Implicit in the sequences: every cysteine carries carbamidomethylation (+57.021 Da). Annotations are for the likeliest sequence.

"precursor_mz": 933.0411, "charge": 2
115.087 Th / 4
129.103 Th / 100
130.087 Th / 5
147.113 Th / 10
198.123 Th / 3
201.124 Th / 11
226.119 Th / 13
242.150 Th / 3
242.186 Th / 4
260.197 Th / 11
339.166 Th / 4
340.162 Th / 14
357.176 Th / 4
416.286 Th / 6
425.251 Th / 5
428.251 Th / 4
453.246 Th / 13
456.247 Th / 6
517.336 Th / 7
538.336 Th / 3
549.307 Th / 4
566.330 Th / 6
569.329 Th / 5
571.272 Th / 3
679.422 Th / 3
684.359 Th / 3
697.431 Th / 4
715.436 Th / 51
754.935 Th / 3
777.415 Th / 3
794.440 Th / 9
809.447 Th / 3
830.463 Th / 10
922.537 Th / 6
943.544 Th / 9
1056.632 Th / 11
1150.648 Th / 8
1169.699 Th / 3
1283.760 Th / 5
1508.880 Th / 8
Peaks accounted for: 147.11 -> y1 | 260.20 -> y2 | 416.29 -> y4 | 517.34 -> y5 | 715.44 -> y7 | 830.46 -> y8 | 943.54 -> y9 | 1056.63 -> y10 | 1283.76 -> y12 | 1508.88 -> y14 | 754.94 -> y14(2+) | 809.45 -> b7 | 922.54 -> b8 | 1150.65 -> b10 | 129.10 -> y1-H2O | 130.09 -> y1-NH3 | 242.19 -> y2-H2O | 697.43 -> y7-H2O | 794.44 -> b15-H2O(2+) | 201.12 -> a2 | 198.12 -> int. PQ-CO | 226.12 -> int. PQ | 340.16 -> int. PQN | 357.18 -> int. PTTG | 453.25 -> int. PQNL | 456.25 -> int. PTTGV | 566.33 -> int. PQNLL | 569.33 -> int. PTTGVL
Interpretation: DIKPQNLLLDPTTGVLK
Match confidence: 0.99
Precursor error: +0.4 ppm; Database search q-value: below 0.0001; Protein match: Protein kinase gsk3 (prk-1, V5ILY7); Location: 160-176; Taxon: Neurospora crassa; Stretches of unproven order: D1-K3, P4-Q5, N6-L7, P11-T12, G14-V15

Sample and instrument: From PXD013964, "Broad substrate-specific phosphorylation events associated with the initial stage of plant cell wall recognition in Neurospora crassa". Origin (species): Neurospora crassa. Recorded for this sample: strain: FGSC 2489; genotype: wild type; medium: Vogel's salts, pre-grown on 2% sucrose; treatment: D-galacturonic acid + L-rhamnose; dose: 1 mM each; time: 2 minute. The protease here was trypsin. Spectra were acquired on Q Exactive.